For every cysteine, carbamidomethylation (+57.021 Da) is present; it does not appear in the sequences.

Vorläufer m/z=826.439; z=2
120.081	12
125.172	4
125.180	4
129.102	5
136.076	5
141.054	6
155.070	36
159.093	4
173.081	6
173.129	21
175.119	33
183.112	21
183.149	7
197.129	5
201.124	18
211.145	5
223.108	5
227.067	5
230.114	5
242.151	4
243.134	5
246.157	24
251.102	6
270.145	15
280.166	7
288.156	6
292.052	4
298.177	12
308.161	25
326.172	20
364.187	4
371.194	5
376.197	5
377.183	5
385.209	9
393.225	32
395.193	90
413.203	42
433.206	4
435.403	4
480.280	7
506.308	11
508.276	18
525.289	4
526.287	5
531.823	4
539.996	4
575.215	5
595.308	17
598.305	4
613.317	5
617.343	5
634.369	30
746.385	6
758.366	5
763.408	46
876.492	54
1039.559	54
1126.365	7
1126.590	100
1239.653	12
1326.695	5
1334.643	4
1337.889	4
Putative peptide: [Gln->pyro-Glu]-QTISLSYLEQLFAR
Confidence in the match: very strong, 99%
Molecular formula: C76H118N18O23 | Theoretical neutral mass: 1650.8617 Da | Matched intensity: 82% | Backbone bonds with an ion: 11 of 13 | Observed mass: 1650.863 Da
Peak assignments: y1 +R (175.119), y2 +A (246.157), y3 +F (393.225), y4 +L (506.308), y5 +Q (634.369), y6 +E (763.408), y7 +L (876.492), y8 +Y (1039.559), y9 +S (1126.590), y11 +SL (1326.695), b3 +[Gln->pyro-Glu]-QTI (326.172), b4 +S (413.203), b5 +L (526.287), b6 +S (613.317), y3-NH3 (376.197), y5-NH3 (617.343), y6-NH3 (746.385), b3-H2O (308.161), b4-H2O (395.193), b5-H2O (508.276), b6-H2O (595.308), b7-H2O (758.366), a3 (298.177), a4 (385.209), internal IS-CO (173.129), internal IS-H2O (183.112), internal IS (201.124), internal SY-CO (223.108), internal QL (242.151), internal LE (243.134), internal SY (251.102), internal SLS-H2O (270.145), internal SLS (288.156), internal LSY (364.187), internal LEQ (371.194), imm(F) (120.081), imm(Y) (136.076)

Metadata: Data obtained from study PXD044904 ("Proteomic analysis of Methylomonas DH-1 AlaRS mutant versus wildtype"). The origin of the sample is Methylomonas sp. The study asks why a single-point mutation (L219M) in alanyl-tRNA synthetase raises lactate tolerance in the methanotroph Methylomonas sp. DH-1. Whole-cell proteomes of strains carrying wild-type AlaRS or AlaRS L219M were compared under normal growth and lactate stress. Experimental condition: strain: DH-1; material: cells; medium: nitrate mineral salts medium with 20% methane. The digest was prepared with trypsin. Mass spectrometer: Q Exactive Plus. Fragmentation method: HCD.